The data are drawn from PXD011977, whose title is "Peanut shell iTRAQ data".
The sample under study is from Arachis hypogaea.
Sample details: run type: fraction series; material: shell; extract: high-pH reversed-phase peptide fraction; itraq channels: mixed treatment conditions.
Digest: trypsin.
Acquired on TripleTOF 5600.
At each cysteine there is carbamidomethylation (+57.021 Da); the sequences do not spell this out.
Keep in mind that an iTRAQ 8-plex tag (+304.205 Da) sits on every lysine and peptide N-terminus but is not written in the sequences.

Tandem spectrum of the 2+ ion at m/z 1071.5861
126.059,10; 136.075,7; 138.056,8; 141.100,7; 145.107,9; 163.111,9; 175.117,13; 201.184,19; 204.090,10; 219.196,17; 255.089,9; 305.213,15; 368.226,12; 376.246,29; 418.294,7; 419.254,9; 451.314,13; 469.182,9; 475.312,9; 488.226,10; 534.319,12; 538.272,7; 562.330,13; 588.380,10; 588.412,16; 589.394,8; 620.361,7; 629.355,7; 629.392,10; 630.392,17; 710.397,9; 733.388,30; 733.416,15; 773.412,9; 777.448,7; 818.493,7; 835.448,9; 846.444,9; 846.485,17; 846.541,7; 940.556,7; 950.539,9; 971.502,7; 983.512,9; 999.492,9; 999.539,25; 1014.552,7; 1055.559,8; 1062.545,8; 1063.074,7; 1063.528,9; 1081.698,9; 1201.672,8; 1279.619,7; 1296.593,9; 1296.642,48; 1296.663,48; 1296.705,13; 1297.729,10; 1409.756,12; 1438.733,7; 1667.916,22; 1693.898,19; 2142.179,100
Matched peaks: 175.12 is y(1) +R; 999.54 is y(9); 1296.66 is y(12) +PAE; 1409.76 is y(13) +I; 376.25 is b(1) +A; 562.33 is b(2) +W; 733.39 is b(4) +GN; 846.49 is b(5) +I; 1014.55 is b(7) +PA; 368.23 is y(3)-17; 1279.62 is y(12)-17; 1062.55 is precursor-18^2+; 1063.07 is precursor-17^2+; 305.21 is intact tag
Sequences that fit: {"AWGNIPAEGPSEPFPLR": "90%"}
Modified residues: only the fixed ones; Chemical formula: C92[13C]7H148N25[15N]O27; Theoretical neutral mass: 2141.1212 Da; Neutral mass: 2141.158 Da; Residues whose order the peaks leave open: G3-N4, P6-A7, G9-L16